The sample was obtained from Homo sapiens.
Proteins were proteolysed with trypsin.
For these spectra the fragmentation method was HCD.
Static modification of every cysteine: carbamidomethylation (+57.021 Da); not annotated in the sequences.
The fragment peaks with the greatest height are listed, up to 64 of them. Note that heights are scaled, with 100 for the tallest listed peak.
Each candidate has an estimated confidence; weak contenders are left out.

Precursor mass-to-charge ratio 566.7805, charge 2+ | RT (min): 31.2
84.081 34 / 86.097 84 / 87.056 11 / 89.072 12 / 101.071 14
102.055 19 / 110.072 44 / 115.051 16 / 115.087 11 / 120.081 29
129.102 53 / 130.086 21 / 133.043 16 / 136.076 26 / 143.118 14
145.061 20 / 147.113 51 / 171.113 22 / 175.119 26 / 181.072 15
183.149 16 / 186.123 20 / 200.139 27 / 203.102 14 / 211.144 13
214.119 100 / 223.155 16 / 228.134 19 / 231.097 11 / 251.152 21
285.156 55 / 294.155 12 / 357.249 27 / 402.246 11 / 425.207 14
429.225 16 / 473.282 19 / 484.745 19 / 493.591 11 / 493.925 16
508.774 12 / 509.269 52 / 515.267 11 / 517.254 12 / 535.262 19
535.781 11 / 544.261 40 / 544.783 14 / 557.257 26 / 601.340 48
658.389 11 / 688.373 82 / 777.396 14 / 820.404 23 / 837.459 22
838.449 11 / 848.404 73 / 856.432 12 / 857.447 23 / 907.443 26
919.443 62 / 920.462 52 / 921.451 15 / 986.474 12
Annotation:
87.056: a1
101.071: Q immonium
115.051: b1
133.043: C(cam) immonium
175.119: y1
186.123: a2
214.119: b2
285.156: b3
402.246: y3
473.282: y4
601.340: y6
688.373: y7
848.404: y8
919.443: y9
Ranked matches: {"(carb)-AVACSGAAQVR": "almost certain, 99%"}
PTMs: carbamylation on the N-terminus | Elemental formula: C44H77N17O16S | Calculated monoisotopic mass: 1131.5455 Da | Bond coverage: 8 of 10 | Protein: Symplekin (SYMPK, Q92797) | Protein's organism: Homo sapiens | Observed mass: 1131.546 Da | Order not shown by the fragments: G6-A7, Q9-V10